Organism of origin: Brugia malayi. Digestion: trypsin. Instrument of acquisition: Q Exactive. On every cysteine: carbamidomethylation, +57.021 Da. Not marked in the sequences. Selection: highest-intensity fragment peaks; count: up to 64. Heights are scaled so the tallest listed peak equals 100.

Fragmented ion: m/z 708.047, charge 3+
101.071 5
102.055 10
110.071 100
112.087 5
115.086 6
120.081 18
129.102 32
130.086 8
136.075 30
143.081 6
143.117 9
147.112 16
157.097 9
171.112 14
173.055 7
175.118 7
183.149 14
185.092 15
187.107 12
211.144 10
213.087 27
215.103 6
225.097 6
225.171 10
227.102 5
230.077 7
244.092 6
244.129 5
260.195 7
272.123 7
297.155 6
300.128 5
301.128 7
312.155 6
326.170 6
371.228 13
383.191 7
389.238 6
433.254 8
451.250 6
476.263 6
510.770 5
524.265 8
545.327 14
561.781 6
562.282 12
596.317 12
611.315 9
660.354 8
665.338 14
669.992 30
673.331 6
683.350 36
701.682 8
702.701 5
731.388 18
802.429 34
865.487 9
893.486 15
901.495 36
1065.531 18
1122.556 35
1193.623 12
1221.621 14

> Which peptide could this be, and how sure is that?
RLYYSPIGDGVVAADGVELK (high)

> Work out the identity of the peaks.
102.055  imm. E
112.087  imm. R-NH3
115.086  int AA-CO
129.102  y1-H2O
130.086  y1-NH3
136.075  imm. Y
143.081  int AA
143.117  int IG-CO
147.112  y1
157.097  int GV
171.112  int IG
173.055  int GD
183.149  int PI-CO
185.092  int SP
211.144  int PI
230.077  int GDG
244.092  int ADG
260.195  y2
272.123  int DGV
371.228  y3-H2O
383.191  int PIGD
389.238  y3
433.254  b3
451.250  y9++
524.265  b9-H2O++
545.327  y5
561.781  b10++
596.317  b4
611.315  b11++
660.354  y6
665.338  b5-H2O
683.350  b5
731.388  y7
802.429  y8
865.487  a7
893.486  b7
901.495  y9
1065.531  b9
1122.556  b10
1193.623  a11
1221.621  b11

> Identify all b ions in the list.
b3, b4, b5, b7, b9, b10 and b11.

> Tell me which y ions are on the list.
y1, y2, y3, y5, y6, y7, y8 and y9.